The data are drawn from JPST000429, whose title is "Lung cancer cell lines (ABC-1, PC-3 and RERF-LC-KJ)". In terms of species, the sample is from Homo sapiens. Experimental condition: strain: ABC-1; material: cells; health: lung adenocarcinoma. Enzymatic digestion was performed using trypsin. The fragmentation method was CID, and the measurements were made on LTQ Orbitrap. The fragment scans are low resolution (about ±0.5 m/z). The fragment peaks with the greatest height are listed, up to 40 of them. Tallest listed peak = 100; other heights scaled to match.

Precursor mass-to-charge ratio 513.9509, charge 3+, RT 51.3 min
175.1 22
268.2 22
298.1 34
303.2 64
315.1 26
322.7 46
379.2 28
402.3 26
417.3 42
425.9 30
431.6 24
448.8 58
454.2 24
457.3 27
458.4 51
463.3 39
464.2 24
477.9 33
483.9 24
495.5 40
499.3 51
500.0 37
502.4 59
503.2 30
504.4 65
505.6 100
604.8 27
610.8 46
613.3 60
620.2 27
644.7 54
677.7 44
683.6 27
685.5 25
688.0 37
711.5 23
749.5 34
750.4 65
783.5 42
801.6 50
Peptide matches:
1) WKPIEELQNVQR, confident, 99%
Theoretical neutral mass: 1538.8205 Da
Precursor error: +6.7 ppm
Share of listed intensity explained: 25%
Backbone bonds with an ion: 7 of 11
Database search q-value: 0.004
Cleavage: one end was not made by the enzyme
Residues whose order the peaks leave open: P3-E6, Q8-N9
Identified fragments:
- y1, 175.1
- y2, 303.2
- b2, 315.1
- y6(2+), 379.2
- y3, 402.3
- b7(2+), 448.8
- y10(2+), 613.3
- y11(2+), 677.7
- b11(2+), 683.6
- b6, 783.5